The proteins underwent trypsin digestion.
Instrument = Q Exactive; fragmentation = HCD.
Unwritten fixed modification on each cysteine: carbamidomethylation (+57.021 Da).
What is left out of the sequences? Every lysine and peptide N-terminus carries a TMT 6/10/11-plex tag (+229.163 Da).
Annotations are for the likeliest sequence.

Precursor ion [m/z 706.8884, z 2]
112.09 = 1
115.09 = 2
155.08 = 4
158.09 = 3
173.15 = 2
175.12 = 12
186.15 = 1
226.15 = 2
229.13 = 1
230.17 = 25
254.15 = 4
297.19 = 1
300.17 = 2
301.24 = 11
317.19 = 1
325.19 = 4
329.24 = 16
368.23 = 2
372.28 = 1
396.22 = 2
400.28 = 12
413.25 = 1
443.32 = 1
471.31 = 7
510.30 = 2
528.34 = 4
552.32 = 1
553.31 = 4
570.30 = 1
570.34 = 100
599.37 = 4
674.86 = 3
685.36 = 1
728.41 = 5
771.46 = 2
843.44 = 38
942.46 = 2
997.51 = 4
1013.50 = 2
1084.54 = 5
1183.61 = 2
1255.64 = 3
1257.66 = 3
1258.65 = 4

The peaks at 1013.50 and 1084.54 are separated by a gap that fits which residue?
A difference of 71.04 is observed; it matches alanine (A), residue mass 71.04.

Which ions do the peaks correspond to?
imm(R-NH3) = 112.09; internal PG = 155.08; y1-NH3 = 158.09; y1 = 175.12; y2-NH3 = 229.13; whole tag = 230.17; internal PGV = 254.15; y3-NH3 = 300.17; a1 = 301.24; y3 = 317.19; internal PGVA = 325.19; b1 = 329.24; a2 = 372.28; internal PGVAA = 396.22; b2 = 400.28; a3 = 443.32; b3 = 471.31; b4 = 528.34; y6-NH3 = 553.31; y6 = 570.34; b5 = 599.37; y7 = 685.36; b6 = 728.41; b7 = 843.44; y10 = 942.46; b9 = 997.51; y11 = 1013.50; y12 = 1084.54

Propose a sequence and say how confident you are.
VAAGAEDPGVAAR
Assignment confidence: 99%

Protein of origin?
Fucose kinase (Fcsk, A0ABK0LNN2), residues 642 to 654.

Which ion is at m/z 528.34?
mz=528.34; ion=b4; description=the first 4 residues (VAAG), charge 1+